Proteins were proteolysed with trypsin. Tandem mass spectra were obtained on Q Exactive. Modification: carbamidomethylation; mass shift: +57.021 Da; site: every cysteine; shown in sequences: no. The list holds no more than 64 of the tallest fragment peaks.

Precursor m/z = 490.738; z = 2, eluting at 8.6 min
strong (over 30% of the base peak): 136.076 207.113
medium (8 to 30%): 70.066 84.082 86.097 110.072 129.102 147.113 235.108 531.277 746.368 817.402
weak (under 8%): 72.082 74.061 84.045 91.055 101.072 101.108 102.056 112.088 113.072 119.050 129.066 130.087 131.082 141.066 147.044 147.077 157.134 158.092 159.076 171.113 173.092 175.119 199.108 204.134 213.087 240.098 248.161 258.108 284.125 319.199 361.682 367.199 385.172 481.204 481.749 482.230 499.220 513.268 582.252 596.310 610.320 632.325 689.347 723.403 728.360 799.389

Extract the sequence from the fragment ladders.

From precursor m/z 490.738 and charge 2+, the neutral mass comes to 979.461 Da.

The y ladder begins at 19.018 (water plus a proton) and is read from the C-terminus:
y1 147.113: +128.095 = K
y2 248.161: +101.048 = T
y3 319.199: +71.038 = A
y5 531.277: +212.078 = possibly D + P
y6 632.325: +101.048 = T
y7 689.347: +57.022 = G
y8 746.368: +57.021 = G
y9 817.402: +71.034 = A
Final y -> MH+: 163.07 = Y

So far the sequence reads YAGGT[212.078 Da]ATK, with masses in place of the unread parts.

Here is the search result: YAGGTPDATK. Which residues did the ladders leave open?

212.078 = PD (calculated 212.080)
Peptide mass: 979.461 Da (calculated).

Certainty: 99%
Interpreted peaks: 70.066 (P immonium) | 74.061 (T immonium) | 84.082 (K-NH3 immonium) | 101.072 (internal AG-CO) | 101.108 (K immonium) | 129.066 (internal AG) | 129.102 (y1-H2O) | 130.087 (y1-NH3) | 131.082 (internal GT-CO) | 136.076 (Y immonium) | 141.066 (internal GT-H2O) | 147.113 (y1) | 159.076 (internal GT) | 171.113 (internal TP-CO) | 173.092 (internal AT) | 199.108 (internal TP) | 207.113 (a2) | 213.087 (internal PD) | 235.108 (b2) | 248.161 (y2) | 284.125 (internal PDA) | 319.199 (y3) | 385.172 (internal TPDA) | 513.268 (y5-H2O) | 531.277 (y5) | 632.325 (y6) | 689.347 (y7) | 728.360 (y8-H2O) | 746.368 (y8) | 799.389 (y9-H2O) | 817.402 (y9)